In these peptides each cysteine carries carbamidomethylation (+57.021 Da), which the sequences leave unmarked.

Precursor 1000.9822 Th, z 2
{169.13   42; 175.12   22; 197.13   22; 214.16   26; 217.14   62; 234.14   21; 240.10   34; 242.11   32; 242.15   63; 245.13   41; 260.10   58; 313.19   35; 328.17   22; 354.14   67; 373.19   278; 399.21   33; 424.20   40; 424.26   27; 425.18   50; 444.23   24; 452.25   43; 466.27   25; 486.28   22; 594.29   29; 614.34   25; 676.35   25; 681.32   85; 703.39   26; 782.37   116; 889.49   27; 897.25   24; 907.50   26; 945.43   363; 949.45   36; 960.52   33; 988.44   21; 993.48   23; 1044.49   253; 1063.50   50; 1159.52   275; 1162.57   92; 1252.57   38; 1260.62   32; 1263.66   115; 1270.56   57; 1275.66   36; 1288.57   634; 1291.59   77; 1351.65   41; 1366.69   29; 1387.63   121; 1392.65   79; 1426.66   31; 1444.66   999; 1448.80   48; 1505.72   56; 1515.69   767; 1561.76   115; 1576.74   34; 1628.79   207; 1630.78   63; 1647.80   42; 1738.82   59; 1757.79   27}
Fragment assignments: 1444.66: y_14, 1515.69: y_15, 1288.57: y_12, 945.43: y_9, 373.19: b_3, 1159.52: y_11, 1044.49: y_10, 1628.79: y_16, 1387.63: y_13, 782.37: y_8, 681.32: y_7, 242.15: int QL, 217.14: a_2, 1738.82: y_17-H2O, 260.10: int MQ, 1270.56: y_12-H2O, 245.13: b_2, 313.19: int QLA, 1426.66: y_14-H2O, 594.29: y_6, 214.16: int QL-CO, 444.23: int MQLA, 175.12: y_1, 486.28: b_4
Ranking:
1) LMQLAGVEDVYTSSSGSTR (confidence 99%)
Modifications: none | Chemical formula: C83H137N23O32S | Monoisotopic mass: 1999.9521 Da | Share of listed intensity explained: 73% | Cleavages seen: 13 of 18 | Protein match: Small ribosomal subunit protein uS5 (RPS21, Q5A900) | Residues the ladder does not order: L1-M2, S14-T18

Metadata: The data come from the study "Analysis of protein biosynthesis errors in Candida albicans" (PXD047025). The sample under study is from Candida albicans. The study develops mass spectrometry and bioinformatics pipelines to detect low-level amino acid misincorporation across the Candida albicans proteome. It compares a wild-type strain with an engineered strain that misincorporates leucine at high levels at CUG codons. Each lysate was split into 8 gel fractions, and the fractions were reinjected using exclusion lists. Sample details: strain: T0; genotype: wild type; material: cells; medium: YPD; time: exponential phase (OD 1.0-1.5). Proteins were digested with trypsin. Run on Q Exactive.